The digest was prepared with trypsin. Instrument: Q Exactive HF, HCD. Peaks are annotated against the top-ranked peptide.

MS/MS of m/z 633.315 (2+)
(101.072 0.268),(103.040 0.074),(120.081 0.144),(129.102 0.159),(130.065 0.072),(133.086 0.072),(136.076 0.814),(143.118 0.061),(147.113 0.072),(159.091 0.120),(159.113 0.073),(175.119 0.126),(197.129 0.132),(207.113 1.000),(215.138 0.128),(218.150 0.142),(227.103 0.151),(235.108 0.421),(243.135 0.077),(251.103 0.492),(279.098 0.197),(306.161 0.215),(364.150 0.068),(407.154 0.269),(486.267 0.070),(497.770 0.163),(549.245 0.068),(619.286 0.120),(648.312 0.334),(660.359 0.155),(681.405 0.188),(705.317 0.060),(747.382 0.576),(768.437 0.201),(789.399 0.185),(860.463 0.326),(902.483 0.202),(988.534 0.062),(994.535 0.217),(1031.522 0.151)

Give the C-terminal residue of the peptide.
Lysine (K)

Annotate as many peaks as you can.
129.102 y1-H2O | 136.076 Y immonium | 147.113 y1 | 207.113 a2 | 218.150 y2 | 235.108 b2 | 364.150 b3 | 660.359 y6 | 789.399 y7 | 902.483 y8 | 1031.522 y9

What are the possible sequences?
AYELEAELEAK
Estimated probability: 99%

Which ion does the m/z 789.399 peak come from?
That peak, m/z 789.399, is y7: the last 7 residues (EAELEAK), charge 1+.

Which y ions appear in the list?
y1, y2, y6, y7, y8 and y9.